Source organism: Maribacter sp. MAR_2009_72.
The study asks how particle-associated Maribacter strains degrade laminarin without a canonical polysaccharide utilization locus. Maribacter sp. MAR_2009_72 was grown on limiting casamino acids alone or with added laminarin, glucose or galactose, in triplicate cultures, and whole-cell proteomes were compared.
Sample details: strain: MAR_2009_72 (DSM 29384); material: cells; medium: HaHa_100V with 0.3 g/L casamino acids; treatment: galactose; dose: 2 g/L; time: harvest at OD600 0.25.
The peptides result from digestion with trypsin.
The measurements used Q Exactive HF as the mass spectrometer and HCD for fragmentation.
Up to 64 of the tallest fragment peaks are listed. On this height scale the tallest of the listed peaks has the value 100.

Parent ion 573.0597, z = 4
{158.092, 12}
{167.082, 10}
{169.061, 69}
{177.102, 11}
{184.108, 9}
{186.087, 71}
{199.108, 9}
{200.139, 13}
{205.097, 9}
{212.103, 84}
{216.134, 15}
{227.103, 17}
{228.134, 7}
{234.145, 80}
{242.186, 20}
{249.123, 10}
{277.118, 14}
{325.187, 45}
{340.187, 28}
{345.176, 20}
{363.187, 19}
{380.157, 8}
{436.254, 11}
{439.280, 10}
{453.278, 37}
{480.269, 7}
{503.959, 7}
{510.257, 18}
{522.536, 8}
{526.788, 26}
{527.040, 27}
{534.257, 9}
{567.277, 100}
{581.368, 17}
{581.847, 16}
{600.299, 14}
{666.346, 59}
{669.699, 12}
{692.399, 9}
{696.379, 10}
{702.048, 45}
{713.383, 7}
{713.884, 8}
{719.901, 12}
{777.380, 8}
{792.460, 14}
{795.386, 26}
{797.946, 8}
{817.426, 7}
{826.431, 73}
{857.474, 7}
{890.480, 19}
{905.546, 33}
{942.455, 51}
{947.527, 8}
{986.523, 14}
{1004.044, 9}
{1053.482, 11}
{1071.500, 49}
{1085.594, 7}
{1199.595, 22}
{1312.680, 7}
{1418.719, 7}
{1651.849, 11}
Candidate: ANPNLKPELLKEFEVGFESK - high
Mods: none
Monoisotopic mass: 2288.2052 Da
Error: +1.9 ppm
Intensity explained: 85%
Bonds covered: 14 of 19
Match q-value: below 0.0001
Ion assignments:
- 567.277: y5
- 212.103: int. NP
- 234.145: y2
- 826.431: y14^2
- 186.087: b2
- 169.061: b2-NH3
- 666.346: y6
- 942.455: y8
- 1071.500: y9
- 702.048: y18^3
- 325.187: int. PNL
- 453.278: int. PNLK
- 340.187: int. PEL
- 527.040: y18^4+i
- 526.788: y18^4
- 795.386: y7
- 1199.595: y10
- 242.186: int. LK
- 345.176: y3-H2O
- 363.187: y3
- 890.480: b16^2
- 227.103: int. PE
- 581.368: int. PELLK
- 216.134: y2-H2O
- 277.118: int. EF
- 600.299: y10^2
- 200.139: int. NL-CO
- 669.699: y17^3
- 158.092: a2
- 1651.849: y14
- 1053.482: y9-H2O
- 177.102: int. GF-CO
- 249.123: int. EF-CO
- 184.108: int. NP-CO
- 534.257: int. KEFE
- 205.097: int. GF
- 1004.044: y17^2
- 199.108: int. PE-CO
- 713.884: y12^2+i
- 380.157: b4-NH3
- 777.380: y7-H2O
- 480.269: b9-H2O^2
- 228.134: int. NL
- 817.426: y14-H2O^2
- 1312.680: y11
- 713.383: y12^2